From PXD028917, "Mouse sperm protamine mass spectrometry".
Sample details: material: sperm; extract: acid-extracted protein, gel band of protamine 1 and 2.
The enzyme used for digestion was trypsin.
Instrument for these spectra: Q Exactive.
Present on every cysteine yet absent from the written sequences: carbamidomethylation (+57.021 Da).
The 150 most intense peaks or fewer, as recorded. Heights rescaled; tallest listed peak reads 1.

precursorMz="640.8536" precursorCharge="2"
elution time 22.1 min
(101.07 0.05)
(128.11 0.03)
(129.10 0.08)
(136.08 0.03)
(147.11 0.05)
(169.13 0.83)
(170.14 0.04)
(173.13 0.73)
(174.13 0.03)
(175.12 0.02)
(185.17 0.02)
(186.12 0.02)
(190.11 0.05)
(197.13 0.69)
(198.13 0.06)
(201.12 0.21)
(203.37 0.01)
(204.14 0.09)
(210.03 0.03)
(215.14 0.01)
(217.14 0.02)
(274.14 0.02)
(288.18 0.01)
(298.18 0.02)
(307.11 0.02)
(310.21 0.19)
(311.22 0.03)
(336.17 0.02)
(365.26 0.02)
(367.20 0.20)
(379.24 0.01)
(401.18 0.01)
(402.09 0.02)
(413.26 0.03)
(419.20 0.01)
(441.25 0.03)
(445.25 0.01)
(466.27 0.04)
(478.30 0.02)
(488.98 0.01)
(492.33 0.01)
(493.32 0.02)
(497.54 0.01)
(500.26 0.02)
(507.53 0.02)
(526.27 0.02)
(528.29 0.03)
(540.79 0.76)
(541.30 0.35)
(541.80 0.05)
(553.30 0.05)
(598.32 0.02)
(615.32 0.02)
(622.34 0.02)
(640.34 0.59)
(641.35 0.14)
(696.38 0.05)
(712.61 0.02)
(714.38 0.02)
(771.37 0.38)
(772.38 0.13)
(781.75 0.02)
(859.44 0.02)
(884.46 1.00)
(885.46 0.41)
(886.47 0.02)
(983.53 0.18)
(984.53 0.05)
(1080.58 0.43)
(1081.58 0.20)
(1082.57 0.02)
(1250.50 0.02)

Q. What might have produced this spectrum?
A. TVPVLMSSVYGK
Match confidence: 0.99

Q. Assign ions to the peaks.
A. 147.11 y1, 204.14 y2, 367.20 y3, 466.27 y4, 553.30 y5, 771.37 y7, 884.46 y8, 983.53 y9, 1080.58 y10, 540.79 y10++, 201.12 b2, 298.18 b3, 129.10 y1-H2O, 186.12 y2-H2O, 379.24 b4-H2O, 173.13 a2, 169.13 internal VP-CO, 197.13 internal VP, 310.21 internal PVL, 419.20 internal LMSS, 441.25 internal PVLM, 528.29 internal PVLMS, 615.32 internal PVLMSS, 136.08 immonium Y, 170.14 internal VP-CO 13C, 174.13 a2 13C, 198.13 internal VP 13C, 311.22 internal PVL 13C, 541.30 y10++ 13C, 541.80 y10++ 13C2, 772.38 y7 13C, 885.46 y8 13C, 886.47 y8 13C2, 984.53 y9 13C, 1081.58 y10 13C

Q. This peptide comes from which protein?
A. Cilia- and flagella-associated protein 90 (Cfap90, Q9DAR0), residues 128 to 139.

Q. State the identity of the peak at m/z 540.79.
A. You are looking at y10++ at m/z 540.79, which corresponds to the last 10 residues (PVLMSSVYGK), charge 2+.